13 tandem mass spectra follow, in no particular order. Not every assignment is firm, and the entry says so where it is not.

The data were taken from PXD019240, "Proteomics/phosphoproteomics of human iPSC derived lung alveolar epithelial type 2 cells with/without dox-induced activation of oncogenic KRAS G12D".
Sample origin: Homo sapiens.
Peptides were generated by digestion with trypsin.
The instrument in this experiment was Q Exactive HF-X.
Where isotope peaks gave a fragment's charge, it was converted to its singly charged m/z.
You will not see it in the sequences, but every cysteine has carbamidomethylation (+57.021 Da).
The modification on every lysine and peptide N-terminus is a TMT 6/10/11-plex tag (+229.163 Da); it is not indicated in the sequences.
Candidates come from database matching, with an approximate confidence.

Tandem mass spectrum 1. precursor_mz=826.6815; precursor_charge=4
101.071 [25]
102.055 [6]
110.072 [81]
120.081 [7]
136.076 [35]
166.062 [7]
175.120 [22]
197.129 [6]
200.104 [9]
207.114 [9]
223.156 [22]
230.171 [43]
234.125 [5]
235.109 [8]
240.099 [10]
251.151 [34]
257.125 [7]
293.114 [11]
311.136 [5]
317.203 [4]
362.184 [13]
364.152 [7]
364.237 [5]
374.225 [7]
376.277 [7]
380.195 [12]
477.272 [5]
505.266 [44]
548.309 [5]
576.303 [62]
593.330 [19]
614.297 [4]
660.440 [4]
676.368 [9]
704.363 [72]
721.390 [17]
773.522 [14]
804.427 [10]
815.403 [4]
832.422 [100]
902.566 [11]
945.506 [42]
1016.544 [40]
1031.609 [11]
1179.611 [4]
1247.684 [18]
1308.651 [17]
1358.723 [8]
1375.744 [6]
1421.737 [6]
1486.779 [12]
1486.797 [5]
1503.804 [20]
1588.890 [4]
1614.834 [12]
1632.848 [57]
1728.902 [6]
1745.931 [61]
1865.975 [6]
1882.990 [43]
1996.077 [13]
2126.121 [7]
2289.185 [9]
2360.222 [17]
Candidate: SGMAQQIAYEIHLEQQSEEELQKR (99%)
Calculated monoisotopic mass: 3302.6971 Da
Share of listed intensity explained: 89%
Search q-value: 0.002
Peak labels:
832.422 → b_6
110.072 → H immonium
704.363 → b_5
576.303 → b_4
1745.931 → y_12
1632.848 → y_11
505.266 → b_3
1882.990 → y_13
230.171 → tag ion
945.506 → b_7
1016.544 → b_8
136.076 → Y immonium
251.151 → IH internal
101.071 → Q immonium
223.156 → IH-CO internal
175.120 → y_1
1503.804 → y_10
1247.684 → y_8
1308.651 → b_10
773.522 → y_4
362.184 → EIH-H2O internal
1996.077 → y_14
1486.779 → y_10-NH3
1614.834 → y_11-H2O
380.195 → EIH internal
293.114 → YE internal
902.566 → y_5
1031.609 → y_6
804.427 → a_6
676.368 → a_5
207.114 → AY-CO internal
200.104 → AQ internal
235.109 → AY internal
1358.723 → y_9-NH3
257.125 → QQ internal
374.225 → b_2
364.152 → AYE internal
1375.744 → y_9
1421.737 → b_11
102.055 → E immonium
1865.975 → y_13-NH3
1728.902 → y_12-NH3
548.309 → a_4
477.272 → a_3
364.237 → IHL internal
660.440 → y_3
1179.611 → b_9
317.203 → b_1

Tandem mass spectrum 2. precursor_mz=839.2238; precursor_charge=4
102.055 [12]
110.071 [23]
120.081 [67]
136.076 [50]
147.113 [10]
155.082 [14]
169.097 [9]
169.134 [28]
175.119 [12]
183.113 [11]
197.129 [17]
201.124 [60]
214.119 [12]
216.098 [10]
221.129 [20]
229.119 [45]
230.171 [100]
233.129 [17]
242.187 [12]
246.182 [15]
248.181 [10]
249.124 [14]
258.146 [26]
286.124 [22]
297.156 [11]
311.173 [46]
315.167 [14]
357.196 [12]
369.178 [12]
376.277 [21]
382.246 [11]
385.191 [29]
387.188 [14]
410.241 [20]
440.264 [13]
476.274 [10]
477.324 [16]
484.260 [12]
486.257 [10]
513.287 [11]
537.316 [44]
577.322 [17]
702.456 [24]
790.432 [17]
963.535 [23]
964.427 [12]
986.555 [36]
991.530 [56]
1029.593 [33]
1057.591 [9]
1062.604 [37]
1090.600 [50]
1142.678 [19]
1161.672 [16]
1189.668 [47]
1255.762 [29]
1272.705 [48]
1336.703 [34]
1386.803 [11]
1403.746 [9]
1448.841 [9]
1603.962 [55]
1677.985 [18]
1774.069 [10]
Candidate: KDCEVVM[Oxidation]MIGLPGAGKTTWVTK (85%); KDCEVVMM[Oxidation]IGLPGAGKTTWVTK (5%)
Calculated monoisotopic mass: 3352.8732 Da
Share of listed intensity explained: 36%
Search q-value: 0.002
Peak labels (first sequence):
230.171 → tag ion
991.530 → b_4
1603.962 → y_11
1090.600 → b_5
1272.705 → b_7-CH4SO
1189.668 → b_6
1062.604 → a_5
1336.703 → b_7
702.456 → b_2
963.535 → a_4
376.277 → y_1
1161.672 → a_6
477.324 → y_2
102.055 → E immonium
1774.069 → y_13
1403.746 → b_8-CH4SO

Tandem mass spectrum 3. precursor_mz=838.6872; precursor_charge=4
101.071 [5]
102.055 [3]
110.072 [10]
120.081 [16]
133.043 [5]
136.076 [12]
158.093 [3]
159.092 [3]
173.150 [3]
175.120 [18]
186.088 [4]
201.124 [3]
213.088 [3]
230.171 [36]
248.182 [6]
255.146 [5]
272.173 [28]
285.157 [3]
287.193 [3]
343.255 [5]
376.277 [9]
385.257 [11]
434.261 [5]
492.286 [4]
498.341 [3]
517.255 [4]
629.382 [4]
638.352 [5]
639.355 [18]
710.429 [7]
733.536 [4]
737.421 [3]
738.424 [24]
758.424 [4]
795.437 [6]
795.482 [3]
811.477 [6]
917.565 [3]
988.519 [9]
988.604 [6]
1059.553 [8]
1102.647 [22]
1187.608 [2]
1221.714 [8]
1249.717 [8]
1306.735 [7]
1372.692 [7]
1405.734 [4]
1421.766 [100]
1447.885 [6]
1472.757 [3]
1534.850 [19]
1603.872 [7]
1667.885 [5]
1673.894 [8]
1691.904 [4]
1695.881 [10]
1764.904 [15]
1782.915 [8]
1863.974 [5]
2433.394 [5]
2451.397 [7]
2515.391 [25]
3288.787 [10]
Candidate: KVCAANFGDICSVVGQQATEEMLLPR (99%)
Calculated monoisotopic mass: 3350.7191 Da
Share of listed intensity explained: 57%
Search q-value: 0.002
Peak labels:
1421.766 → b_9
230.171 → tag ion
272.173 → y_2
1102.647 → b_6
1534.850 → b_10
175.120 → y_1
120.081 → F immonium
385.257 → y_3
988.519 → y_8
1221.714 → a_7
1249.717 → b_7
1059.553 → y_9
1372.692 → y_12
1306.735 → b_8
988.604 → b_5
255.146 → y_2-NH3
101.071 → Q immonium
133.043 → C(cam) immonium
758.424 → y_6
186.088 → AN internal
629.382 → y_5
498.341 → y_4
102.055 → E immonium
917.565 → b_4
285.157 → VGQ internal
158.093 → y_1-NH3
1187.608 → y_10

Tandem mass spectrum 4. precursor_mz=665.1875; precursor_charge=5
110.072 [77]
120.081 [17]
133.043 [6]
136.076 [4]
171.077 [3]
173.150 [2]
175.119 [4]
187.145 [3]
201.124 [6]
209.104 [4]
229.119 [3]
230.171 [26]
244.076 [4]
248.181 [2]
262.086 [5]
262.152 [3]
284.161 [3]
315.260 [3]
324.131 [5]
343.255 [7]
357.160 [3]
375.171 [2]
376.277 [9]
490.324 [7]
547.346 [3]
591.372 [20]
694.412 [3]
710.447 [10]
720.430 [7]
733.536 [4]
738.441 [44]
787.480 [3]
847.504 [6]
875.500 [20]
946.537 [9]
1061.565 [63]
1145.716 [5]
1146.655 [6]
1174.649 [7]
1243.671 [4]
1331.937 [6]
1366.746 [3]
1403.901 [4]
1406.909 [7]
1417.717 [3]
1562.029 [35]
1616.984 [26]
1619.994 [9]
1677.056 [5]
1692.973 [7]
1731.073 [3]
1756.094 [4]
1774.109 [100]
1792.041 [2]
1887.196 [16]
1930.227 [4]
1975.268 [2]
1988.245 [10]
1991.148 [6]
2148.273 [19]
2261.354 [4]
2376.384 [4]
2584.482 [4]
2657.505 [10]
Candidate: LFTFHADICTLPDTEKQIKK (99%)
Calculated monoisotopic mass: 3320.8978 Da
Share of listed intensity explained: 82%
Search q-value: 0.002
Peak labels:
1774.109 → y_9
110.072 → H immonium
1061.565 → b_7
738.441 → b_4
1562.029 → y_7
230.171 → tag ion
591.372 → b_3
875.500 → b_5
2148.273 → y_12
120.081 → F immonium
1887.196 → y_10
710.447 → a_4
1988.245 → y_11
376.277 → y_1
946.537 → b_6
720.430 → b_4-H2O
490.324 → b_2
343.255 → b_1
1174.649 → b_8
1331.937 → y_5
201.124 → DI-CO internal
1146.655 → a_8
847.504 → a_5
133.043 → C(cam) immonium
324.131 → HAD internal
262.086 → CT internal
1677.056 → y_8
733.536 → y_2
209.104 → HA internal
2261.354 → y_13
244.076 → CT-H2O internal
2376.384 → y_14
2584.482 → y_16
1756.094 → y_9-H2O
1417.717 → b_10-H2O
229.119 → DI internal
357.160 → ICT-H2O internal
315.260 → a_1
375.171 → ICT internal

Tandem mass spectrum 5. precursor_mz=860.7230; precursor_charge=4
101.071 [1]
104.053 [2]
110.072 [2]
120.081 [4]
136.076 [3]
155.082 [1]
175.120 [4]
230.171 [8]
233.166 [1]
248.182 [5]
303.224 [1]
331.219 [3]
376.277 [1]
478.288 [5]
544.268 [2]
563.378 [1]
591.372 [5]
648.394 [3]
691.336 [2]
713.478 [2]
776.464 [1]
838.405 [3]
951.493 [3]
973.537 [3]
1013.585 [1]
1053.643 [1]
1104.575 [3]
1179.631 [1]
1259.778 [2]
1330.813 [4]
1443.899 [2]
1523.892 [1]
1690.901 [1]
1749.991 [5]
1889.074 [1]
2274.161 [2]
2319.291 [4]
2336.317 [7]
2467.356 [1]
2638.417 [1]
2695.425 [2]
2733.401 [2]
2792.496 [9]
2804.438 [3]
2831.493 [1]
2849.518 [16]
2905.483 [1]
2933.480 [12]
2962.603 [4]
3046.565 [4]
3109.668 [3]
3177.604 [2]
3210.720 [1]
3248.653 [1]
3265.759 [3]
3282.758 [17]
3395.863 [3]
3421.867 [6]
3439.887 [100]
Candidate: TFIGPGGNMPGYLRPETAQGIFLNFKR (99%)
Calculated monoisotopic mass: 3438.8640 Da
Share of listed intensity explained: 71%
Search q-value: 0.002
Peak labels:
3439.887 → prec
2849.518 → y_24
2792.496 → y_23
230.171 → tag ion
2336.317 → y_18
1749.991 → y_13
478.288 → b_2
591.372 → b_3
120.081 → F immonium
2962.603 → y_25
175.120 → y_1
2319.291 → y_18-NH3
331.219 → b_1
648.394 → b_4
3265.759 → b_26
973.537 → b_8
136.076 → Y immonium
3109.668 → y_26
1104.575 → b_9
104.053 → M immonium
2274.161 → b_20
2695.425 → y_22
776.464 → y_4-NH3
2831.493 → y_24-H2O
1690.901 → b_14
2467.356 → y_19
2638.417 → y_21
101.071 → Q immonium
1523.892 → y_11
563.378 → a_3
1053.643 → y_6
303.224 → a_1
1889.074 → y_14-NH3

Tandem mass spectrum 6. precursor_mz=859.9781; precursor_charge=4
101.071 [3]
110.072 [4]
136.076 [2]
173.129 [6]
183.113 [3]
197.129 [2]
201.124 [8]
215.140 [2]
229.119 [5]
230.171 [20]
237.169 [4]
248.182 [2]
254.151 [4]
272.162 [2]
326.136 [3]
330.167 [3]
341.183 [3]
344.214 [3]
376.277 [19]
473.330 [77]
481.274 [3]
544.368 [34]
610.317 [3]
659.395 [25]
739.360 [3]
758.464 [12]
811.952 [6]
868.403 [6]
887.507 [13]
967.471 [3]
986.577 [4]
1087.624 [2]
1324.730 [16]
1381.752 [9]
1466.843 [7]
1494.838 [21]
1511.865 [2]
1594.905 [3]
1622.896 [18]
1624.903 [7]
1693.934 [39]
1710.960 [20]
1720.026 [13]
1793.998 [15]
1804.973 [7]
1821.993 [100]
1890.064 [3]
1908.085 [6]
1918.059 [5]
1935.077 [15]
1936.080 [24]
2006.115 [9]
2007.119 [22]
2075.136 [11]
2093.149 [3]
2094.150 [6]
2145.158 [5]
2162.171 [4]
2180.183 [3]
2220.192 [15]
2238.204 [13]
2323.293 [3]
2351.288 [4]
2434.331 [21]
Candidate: NHEEEVKGLQAQIASSGLTVEVDAPK (99%)
Calculated monoisotopic mass: 3435.8818 Da
Share of listed intensity explained: 83%
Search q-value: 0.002
Peak labels:
1821.993 → b_12
473.330 → y_2
1693.934 → b_11
544.368 → y_3
659.395 → y_4
1936.080 → b_13 13C
1494.838 → b_9
230.171 → tag ion
376.277 → y_1
1622.896 → b_10
1324.730 → b_7
1935.077 → b_13
1793.998 → a_12
2220.192 → b_17-NH3
887.507 → y_6
758.464 → y_5
2075.136 → b_15-H2O
1381.752 → b_8
2006.115 → b_14
201.124 → TV internal
1804.973 → b_12-NH3
1466.843 → a_9
2094.150 → b_15 13C
811.952 → b_10^2
868.403 → b_5
173.129 → TV-CO internal
229.119 → EV internal
1918.059 → b_13-NH3
2162.171 → b_16-H2O
254.151 → IAS-H2O internal
110.072 → H immonium
237.169 → y_2^2
986.577 → y_7
610.317 → b_3
344.214 → b_1
101.071 → Q immonium
739.360 → b_4
481.274 → b_2
330.167 → TVE internal
1594.905 → a_10
967.471 → b_6
2093.149 → b_15
183.113 → TV-H2O internal
2180.183 → b_16
272.162 → IAS internal
1087.624 → y_8
197.129 → LT-H2O internal
215.140 → LT internal

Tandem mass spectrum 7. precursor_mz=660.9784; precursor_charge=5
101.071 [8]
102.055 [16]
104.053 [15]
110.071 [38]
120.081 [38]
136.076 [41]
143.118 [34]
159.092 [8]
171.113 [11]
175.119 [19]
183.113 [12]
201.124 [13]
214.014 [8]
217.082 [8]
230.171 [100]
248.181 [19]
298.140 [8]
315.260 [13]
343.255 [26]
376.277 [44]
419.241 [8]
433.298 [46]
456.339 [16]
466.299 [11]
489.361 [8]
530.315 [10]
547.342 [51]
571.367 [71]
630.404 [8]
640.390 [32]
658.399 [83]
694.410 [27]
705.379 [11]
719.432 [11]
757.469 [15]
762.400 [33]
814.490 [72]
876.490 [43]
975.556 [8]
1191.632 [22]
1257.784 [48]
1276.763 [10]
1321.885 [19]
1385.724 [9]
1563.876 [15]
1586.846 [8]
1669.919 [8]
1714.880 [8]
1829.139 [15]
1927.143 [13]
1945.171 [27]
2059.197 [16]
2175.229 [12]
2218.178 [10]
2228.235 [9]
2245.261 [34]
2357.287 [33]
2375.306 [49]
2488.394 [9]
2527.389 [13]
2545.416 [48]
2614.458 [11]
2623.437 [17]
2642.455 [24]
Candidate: ILDSVGIEADDDRLNKVISELNGK (99%)
Calculated monoisotopic mass: 3299.8545 Da
Share of listed intensity explained: 54%
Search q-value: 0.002
Peak labels:
230.171 → tag ion
658.399 → b_4
814.490 → b_6
571.367 → b_3
547.342 → y_3
433.298 → y_2
376.277 → y_1
2245.261 → y_16
143.118 → GI-CO internal
2357.287 → y_17-NH3
640.390 → b_4-H2O
343.255 → b_1
2623.437 → b_20-H2O
2059.197 → y_14
102.055 → E immonium
456.339 → b_2
1829.139 → y_12
757.469 → b_5
315.260 → a_1
2527.389 → y_19-NH3
201.124 → IS internal
1927.143 → y_13-NH3
183.113 → IS-H2O internal
171.113 → GI internal
530.315 → y_3-NH3
2228.235 → y_16-NH3
217.082 → SE internal
630.404 → a_4

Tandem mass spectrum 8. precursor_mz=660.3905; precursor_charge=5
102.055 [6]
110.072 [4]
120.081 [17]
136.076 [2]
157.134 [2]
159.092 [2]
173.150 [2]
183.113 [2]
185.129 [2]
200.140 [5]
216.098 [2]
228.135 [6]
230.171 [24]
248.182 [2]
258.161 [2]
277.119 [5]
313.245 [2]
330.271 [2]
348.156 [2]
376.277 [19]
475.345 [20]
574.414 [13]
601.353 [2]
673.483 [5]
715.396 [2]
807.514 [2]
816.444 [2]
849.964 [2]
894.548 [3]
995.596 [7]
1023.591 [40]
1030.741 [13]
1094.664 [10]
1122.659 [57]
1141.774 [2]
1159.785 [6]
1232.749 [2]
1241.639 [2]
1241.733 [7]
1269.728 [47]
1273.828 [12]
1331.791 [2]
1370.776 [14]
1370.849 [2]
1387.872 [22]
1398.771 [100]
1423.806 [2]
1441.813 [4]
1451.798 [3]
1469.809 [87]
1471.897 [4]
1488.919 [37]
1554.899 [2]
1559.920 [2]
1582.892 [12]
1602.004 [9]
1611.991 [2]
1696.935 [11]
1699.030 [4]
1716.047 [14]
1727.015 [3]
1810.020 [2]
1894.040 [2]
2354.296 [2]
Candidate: GKYSEVFEAINITNNEKVVVK (99%)
Calculated monoisotopic mass: 3296.9156 Da
Share of listed intensity explained: 95%
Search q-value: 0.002
Peak labels:
1398.771 → b_8
1469.809 → b_9
1122.659 → b_6
1269.728 → b_7
1023.591 → b_5
1488.919 → y_9
230.171 → tag ion
1387.872 → y_8
475.345 → y_2
376.277 → y_1
120.081 → F immonium
1370.776 → a_8
1716.047 → y_11
574.414 → y_3
1030.741 → y_5
1582.892 → b_10
1273.828 → y_7
1696.935 → b_11
1094.664 → a_6
1602.004 → y_10
995.596 → a_5
1241.733 → a_7
1159.785 → y_6
102.055 → E immonium
228.135 → IN internal
673.483 → y_4
200.140 → IN-CO internal
277.119 → FE internal
1441.813 → a_9
1699.030 → y_11-NH3
1471.897 → y_9-NH3
894.548 → b_4
1451.798 → b_9-H2O
1370.849 → y_8-NH3
157.134 → AI-CO internal
601.353 → NEK internal
136.076 → Y immonium
1894.040 → b_13-NH3
1554.899 → a_10
1141.774 → y_6-H2O
1810.020 → b_12
715.396 → NNEK internal
216.098 → TN internal
807.514 → b_3
185.129 → AI internal
348.156 → FEA internal

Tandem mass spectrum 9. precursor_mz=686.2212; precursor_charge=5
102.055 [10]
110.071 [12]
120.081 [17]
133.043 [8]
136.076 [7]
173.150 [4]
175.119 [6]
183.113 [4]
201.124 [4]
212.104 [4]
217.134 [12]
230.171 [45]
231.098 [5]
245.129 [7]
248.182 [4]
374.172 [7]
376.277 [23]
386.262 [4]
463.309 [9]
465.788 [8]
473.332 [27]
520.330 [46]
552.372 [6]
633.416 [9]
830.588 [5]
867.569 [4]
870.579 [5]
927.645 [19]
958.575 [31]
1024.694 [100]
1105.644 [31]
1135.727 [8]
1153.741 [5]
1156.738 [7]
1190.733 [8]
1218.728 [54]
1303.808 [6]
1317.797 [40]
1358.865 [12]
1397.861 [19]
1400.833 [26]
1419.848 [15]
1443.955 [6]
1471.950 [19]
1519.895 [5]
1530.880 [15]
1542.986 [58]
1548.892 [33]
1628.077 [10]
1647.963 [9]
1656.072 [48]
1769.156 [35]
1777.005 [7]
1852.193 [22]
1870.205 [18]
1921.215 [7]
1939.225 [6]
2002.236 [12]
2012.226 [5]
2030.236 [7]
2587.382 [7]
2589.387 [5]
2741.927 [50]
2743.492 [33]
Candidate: KVEDAKIAILTCPFEPPKPK (99%)
Calculated monoisotopic mass: 3426.0698 Da
Share of listed intensity explained: 53%
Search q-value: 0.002
Peak labels:
1024.694 → y_5
1542.986 → b_8
1656.072 → b_9
230.171 → tag ion
1769.156 → b_10
473.332 → y_2
376.277 → y_1
1852.193 → b_11-H2O
927.645 → y_4
1471.950 → b_7
1397.861 → y_8
1870.205 → b_11
120.081 → F immonium
217.134 → PF-CO internal
1358.865 → b_6
2002.236 → a_12
1628.077 → a_9
102.055 → E immonium
133.043 → C(cam) immonium
465.788 → b_4^2
1135.727 → y_6-H2O
245.129 → PF internal
374.172 → PFE internal
2030.236 → b_12
552.372 → PPK internal
1443.955 → a_7
2012.226 → b_12-H2O
1153.741 → y_6
830.588 → y_3

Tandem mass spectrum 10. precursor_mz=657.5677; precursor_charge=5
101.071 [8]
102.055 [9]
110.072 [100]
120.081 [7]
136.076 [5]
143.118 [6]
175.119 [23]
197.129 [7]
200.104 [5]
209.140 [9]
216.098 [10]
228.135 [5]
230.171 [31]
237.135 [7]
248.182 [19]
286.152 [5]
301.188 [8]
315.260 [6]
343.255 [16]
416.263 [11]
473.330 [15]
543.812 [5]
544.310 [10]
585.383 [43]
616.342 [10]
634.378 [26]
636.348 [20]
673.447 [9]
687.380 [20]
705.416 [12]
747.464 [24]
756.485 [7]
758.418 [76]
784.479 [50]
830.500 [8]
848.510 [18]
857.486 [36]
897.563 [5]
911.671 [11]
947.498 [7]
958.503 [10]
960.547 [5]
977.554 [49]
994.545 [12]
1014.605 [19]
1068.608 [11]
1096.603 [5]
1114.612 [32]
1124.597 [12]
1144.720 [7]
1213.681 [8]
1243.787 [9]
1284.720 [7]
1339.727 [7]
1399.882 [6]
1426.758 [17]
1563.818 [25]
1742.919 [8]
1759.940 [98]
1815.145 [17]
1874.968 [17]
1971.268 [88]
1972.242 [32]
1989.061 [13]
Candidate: LLEAQIATGGIIDPVHSHRVPVDVAYQR (90%)
Calculated monoisotopic mass: 3282.8040 Da
Share of listed intensity explained: 43%
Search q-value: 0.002
Peak labels:
110.072 → H immonium
1759.940 → y_15
784.479 → b_5
585.383 → b_3
230.171 → tag ion
1563.818 → y_13
175.119 → y_1
636.348 → y_5
1426.758 → y_12
1874.968 → y_16
343.255 → b_1
216.098 → TGG internal
102.055 → E immonium
101.071 → Q immonium
1742.919 → y_15-NH3
756.485 → a_5
947.498 → y_8
1339.727 → y_11
315.260 → a_1
136.076 → Y immonium
286.152 → y_2-NH3
228.135 → GGI internal
897.563 → b_6

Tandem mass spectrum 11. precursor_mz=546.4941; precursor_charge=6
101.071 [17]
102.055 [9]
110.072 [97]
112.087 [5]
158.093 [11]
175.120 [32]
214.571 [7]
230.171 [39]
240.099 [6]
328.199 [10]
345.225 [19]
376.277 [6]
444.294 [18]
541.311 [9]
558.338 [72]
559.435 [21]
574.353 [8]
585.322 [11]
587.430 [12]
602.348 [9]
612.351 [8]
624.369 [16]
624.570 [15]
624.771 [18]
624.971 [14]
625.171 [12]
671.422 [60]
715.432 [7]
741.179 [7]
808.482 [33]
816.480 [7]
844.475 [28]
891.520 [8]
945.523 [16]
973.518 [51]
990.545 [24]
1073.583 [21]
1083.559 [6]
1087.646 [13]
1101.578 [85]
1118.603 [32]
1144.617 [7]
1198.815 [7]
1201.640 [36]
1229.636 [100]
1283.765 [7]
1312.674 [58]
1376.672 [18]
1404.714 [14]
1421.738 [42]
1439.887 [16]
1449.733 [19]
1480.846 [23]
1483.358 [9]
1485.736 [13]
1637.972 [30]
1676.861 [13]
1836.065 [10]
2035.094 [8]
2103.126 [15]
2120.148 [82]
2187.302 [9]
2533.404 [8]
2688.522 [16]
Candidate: KPEGKPDQKFDQKQELGR (90%)
Calculated monoisotopic mass: 3272.9219 Da
Share of listed intensity explained: 15%
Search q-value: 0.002
Peak labels:
230.171 → tag ion
175.120 → y_1
559.435 → a_1
345.225 → y_3
101.071 → Q immonium
1439.887 → b_7
1087.646 → y_7
587.430 → b_1
158.093 → y_1-NH3
328.199 → y_3-NH3
102.055 → E immonium
2187.302 → b_11
112.087 → R-NH3 immonium

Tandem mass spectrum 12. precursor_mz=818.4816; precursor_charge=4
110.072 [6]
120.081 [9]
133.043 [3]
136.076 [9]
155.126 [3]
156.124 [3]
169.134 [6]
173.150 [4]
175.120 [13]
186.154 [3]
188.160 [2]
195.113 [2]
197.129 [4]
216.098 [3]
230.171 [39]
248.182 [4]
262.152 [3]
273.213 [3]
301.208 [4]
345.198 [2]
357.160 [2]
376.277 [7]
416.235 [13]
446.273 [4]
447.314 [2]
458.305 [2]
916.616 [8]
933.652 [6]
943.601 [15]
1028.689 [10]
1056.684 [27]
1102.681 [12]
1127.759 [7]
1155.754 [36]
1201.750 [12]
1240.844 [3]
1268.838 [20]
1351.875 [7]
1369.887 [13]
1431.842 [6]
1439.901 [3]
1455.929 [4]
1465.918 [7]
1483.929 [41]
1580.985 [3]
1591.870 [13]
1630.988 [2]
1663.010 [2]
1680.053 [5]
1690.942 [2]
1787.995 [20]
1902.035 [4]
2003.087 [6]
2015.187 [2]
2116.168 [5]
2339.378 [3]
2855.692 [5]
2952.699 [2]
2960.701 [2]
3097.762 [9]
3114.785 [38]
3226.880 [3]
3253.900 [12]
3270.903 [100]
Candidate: ADLGKIVLTNPVCTEVGEKIALSR (99%)
Calculated monoisotopic mass: 3269.8990 Da
Share of listed intensity explained: 78%
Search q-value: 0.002
Peak labels:
3270.903 → prec
1483.929 → b_10
230.171 → tag ion
1155.754 → b_7
1056.684 → b_6
1787.995 → y_14
1268.838 → b_8
943.601 → b_5
416.235 → b_2
1369.887 → b_9
175.120 → y_1
1591.870 → y_12
1201.750 → y_9
1102.681 → y_8
1028.689 → a_6
916.616 → y_6
1351.875 → b_9-H2O
1465.918 → b_10-H2O
1127.759 → a_7
169.134 → PV-CO internal
2003.087 → y_16
1431.842 → y_11
2116.168 → y_17
2855.692 → y_22
1680.053 → b_12
197.129 → PV internal
1455.929 → a_10
301.208 → b_1
1902.035 → y_15
446.273 → y_4
1580.985 → b_11
133.043 → C(cam) immonium
273.213 → a_1
216.098 → TN internal
262.152 → y_2
1240.844 → a_8
1690.942 → y_13
357.160 → PVC internal
2952.699 → y_23-H2O

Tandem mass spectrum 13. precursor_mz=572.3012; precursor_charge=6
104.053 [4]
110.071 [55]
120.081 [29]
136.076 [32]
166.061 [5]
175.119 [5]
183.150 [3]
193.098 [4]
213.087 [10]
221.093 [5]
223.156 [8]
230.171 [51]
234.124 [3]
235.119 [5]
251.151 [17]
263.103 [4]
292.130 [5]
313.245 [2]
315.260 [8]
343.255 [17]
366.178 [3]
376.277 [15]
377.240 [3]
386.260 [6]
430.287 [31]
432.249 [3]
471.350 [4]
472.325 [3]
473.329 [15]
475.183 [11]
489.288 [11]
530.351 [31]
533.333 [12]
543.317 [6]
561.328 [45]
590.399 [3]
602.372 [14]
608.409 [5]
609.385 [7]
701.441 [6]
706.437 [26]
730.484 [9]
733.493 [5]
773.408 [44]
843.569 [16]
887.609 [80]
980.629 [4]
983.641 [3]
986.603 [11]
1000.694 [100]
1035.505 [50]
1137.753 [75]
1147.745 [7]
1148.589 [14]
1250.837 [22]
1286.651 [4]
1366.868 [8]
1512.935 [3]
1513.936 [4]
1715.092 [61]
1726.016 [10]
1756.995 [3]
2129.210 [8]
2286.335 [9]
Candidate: TTGIVM[Oxidation]DSGDGVTHTVPIYEGYALPHAILR (60%)
Peak labels:
110.071 → H immonium
230.171 → tag ion
136.076 → Y immonium
706.437 → y_6
602.372 → b_4
489.288 → b_3
609.385 → y_5
701.441 → b_5
175.119 → y_1
104.053 → M immonium
472.325 → y_4